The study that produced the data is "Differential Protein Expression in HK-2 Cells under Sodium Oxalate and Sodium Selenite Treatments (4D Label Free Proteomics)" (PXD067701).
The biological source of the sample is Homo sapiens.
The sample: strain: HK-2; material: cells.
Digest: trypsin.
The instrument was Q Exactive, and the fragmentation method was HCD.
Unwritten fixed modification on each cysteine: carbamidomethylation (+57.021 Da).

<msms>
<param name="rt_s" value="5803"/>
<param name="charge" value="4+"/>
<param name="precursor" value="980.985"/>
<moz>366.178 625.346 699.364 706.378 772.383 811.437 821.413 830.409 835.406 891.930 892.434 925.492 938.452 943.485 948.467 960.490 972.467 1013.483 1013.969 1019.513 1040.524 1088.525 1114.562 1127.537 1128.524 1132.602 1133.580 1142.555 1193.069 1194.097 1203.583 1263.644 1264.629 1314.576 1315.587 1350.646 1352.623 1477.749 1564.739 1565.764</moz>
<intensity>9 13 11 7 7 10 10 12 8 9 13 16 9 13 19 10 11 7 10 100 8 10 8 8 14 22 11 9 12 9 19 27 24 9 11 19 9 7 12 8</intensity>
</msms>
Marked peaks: b_3 (366.178), y_5 (625.346), y_7 (811.437), b_15(2+) (891.930), b_15(2+) iso1 (892.434), y_8 (925.492), b_16(2+) (948.467), y_17(2+) (1013.483), b_18(2+) (1040.524), b_21(2+) (1193.069), y_10 (1203.583), y_11 (1350.646)
Matches:
1. DLHEDNVTEQTHHIIIPSYAAWFDYNSVHAIER, probability 90%
PTMs: none | Formula: C176H254N48O55 | Monoisotopic mass: 3919.8554 Da | Share of listed intensity explained: 27% | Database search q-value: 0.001 | Organism: Homo sapiens | Specificity: one end was not made by the enzyme | Order not fixed by the main ion series: D1-H3, E4-I15, P17-S18, Y19-A21, D24-Y25, S27-V28, H29-R33